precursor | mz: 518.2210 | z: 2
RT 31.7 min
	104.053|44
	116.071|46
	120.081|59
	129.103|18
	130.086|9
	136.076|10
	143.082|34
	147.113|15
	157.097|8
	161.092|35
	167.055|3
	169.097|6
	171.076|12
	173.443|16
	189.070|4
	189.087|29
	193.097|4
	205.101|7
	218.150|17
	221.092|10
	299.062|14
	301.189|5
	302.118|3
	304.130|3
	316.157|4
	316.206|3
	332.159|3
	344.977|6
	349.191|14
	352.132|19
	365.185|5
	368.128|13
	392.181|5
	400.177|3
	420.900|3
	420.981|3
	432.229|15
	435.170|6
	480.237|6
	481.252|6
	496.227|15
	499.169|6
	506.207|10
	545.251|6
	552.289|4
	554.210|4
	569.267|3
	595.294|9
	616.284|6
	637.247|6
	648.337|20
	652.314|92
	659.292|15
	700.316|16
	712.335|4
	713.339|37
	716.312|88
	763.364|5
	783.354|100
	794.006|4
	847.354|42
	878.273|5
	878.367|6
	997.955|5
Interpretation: STMGYM(ox)MAK, moderate; else STMGYMM(ox)AK, very weak
Interpreted peaks for the leading candidate: 104.053 [imm(M)]; 129.103 [y1-H2O]; 130.086 [y1-NH3]; 136.076 [imm(Y)]; 147.113 [y1]; 161.092 [a2]; 171.076 [b2-H2O]; 189.087 [b2]; 218.150 [y2]; 302.118 [b3-H2O]; 349.191 [y3]; 352.132 [internal MGY]; 368.128 [internal GYM(ox)]; 432.229 [y4-CH4SO]; 496.227 [y4]; 499.169 [internal MGYM(ox)]; 595.294 [y5-CH4SO]; 652.314 [y6-CH4SO]; 659.292 [y5]; 716.312 [y6]; 783.354 [y7-CH4SO]; 847.354 [y7]

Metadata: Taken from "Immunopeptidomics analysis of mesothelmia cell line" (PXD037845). Taxon: Homo sapiens. Enzyme field: none; sample not digested. The experiment used Orbitrap Fusion as its mass spectrometer.